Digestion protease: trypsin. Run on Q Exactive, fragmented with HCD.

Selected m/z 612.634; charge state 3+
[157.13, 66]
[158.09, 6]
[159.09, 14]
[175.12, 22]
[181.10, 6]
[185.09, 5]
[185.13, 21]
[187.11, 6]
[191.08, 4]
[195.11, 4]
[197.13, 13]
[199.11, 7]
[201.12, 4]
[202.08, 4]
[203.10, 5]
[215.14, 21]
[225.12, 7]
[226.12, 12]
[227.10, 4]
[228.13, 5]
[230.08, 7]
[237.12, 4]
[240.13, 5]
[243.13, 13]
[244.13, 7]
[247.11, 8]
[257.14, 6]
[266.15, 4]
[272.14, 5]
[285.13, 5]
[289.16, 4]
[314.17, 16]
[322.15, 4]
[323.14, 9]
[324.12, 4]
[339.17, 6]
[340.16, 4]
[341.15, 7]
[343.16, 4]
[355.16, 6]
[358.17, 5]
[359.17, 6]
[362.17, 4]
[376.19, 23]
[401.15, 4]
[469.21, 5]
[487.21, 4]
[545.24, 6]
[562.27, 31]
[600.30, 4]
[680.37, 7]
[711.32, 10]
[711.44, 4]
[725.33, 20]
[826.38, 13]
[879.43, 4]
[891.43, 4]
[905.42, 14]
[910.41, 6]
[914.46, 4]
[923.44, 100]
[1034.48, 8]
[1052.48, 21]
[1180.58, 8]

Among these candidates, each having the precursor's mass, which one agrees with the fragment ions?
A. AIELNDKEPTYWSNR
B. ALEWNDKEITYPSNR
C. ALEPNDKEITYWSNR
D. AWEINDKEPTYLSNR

A

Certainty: 0.99
Ion assignments:
- 923.44: y(7)
- 157.13: a(2)
- 562.27: y(4)
- 376.19: y(3)
- 175.12: y(1)
- 1052.48: y(8)
- 185.13: b(2)
- 215.14: int. IE-28
- 725.33: y(5)
- 314.17: b(3)
- 159.09: imm(W)
- 905.42: y(7)-18
- 243.13: int. IE
- 826.38: y(6)
- 1034.48: y(8)-18
- 1180.58: y(9)
- 244.13: int. DK
- 230.08: int. ND
- 225.12: int. IE-18
- 199.11: int. PT
- 359.17: y(3)-17
- 158.09: y(1)-17
- 181.10: int. PT-18
- 545.24: y(4)-17
- 228.13: int. LN
- 272.14: y(2)-17
- 358.17: int. NDK
- 202.08: int. SN
- 227.10: int. EP
- 487.21: int. NDKE
- 289.16: y(2)
- 343.16: int. LND
- 362.17: int. PTY